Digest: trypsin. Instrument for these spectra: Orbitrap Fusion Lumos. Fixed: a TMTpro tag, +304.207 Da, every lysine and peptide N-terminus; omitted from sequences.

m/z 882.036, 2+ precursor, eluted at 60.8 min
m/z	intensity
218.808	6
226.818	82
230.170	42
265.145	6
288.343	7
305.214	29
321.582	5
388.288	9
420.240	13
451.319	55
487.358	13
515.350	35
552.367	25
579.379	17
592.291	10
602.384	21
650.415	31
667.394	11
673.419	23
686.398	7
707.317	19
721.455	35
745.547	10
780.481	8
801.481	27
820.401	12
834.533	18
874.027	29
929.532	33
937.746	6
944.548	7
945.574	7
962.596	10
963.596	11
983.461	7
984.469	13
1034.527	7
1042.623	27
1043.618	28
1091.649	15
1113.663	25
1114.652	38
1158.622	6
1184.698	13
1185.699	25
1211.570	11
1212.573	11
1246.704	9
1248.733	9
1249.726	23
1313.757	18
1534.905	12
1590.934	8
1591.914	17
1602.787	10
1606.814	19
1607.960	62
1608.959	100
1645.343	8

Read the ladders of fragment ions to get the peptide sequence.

Precursor record: m/z 882.036 | charge 2+ | neutral mass 1762.057 Da.

y-ion series, C-terminus onward, starting at 19.018 (water plus a proton):
y1 451.319: +432.301 = K(+304.21)
y2 579.379: +128.060 = Q
y3 650.415: +71.036 = A
y4 721.455: +71.040 = A
y5 834.533: +113.078 = L/I
y6 962.596: +128.063 = Q
y? 1248.733: +286.137 = an open gap
The gap from the last y ion to the whole peptide (MH+) is 514.33, which corresponds to possibly L/I + P, after taking off the terminal +304.21

b ladder, starting at 1.007 for a proton, read from the N-terminus:
b2 515.350: +514.343 = possibly L/I + P, after taking off the terminal +304.21
b3 602.384: +87.034 = S
b4 673.419: +71.035 = A
b5 801.481: +128.062 = Q
b6 929.532: +128.051 = Q
b7 1042.623: +113.091 = L/I
b8 1113.663: +71.040 = A
b9 1184.698: +71.035 = A
Subtracting water and the last b ion from MH+: 560.36 = possibly K(+304.21) + Q

Together the steps give {514.343}SAQQLAAQK, with each open stretch written as its mass. Leu and Ile weigh the same, so both are written L.

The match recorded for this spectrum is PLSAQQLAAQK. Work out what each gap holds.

Gap 514.343 -> (tmtpro)-PL (514.344)
Total: 1762.060 Da calculated, 1762.057 Da from the precursor.

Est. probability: 99%
Labelled peaks: 451.32 (y1); 579.38 (y2); 650.42 (y3); 721.46 (y4); 834.53 (y5); 962.60 (y6); 1248.73 (y9); 515.35 (b2); 602.38 (b3); 673.42 (b4); 801.48 (b5); 929.53 (b6); 1042.62 (b7); 1113.66 (b8); 1184.70 (b9); 945.57 (y6-NH3); 487.36 (a2); 305.21 (cleaved tag); 963.60 (y6 13C); 1043.62 (b7 13C)
Looks chimeric with: DGDDIYLDTK (2+, m/z 881.97): 552.37 (y2); 592.29 (b3); 667.39 (y3); 707.32 (b4); 780.48 (y4); 820.40 (b5); 983.46 (b6); 1211.57 (b8)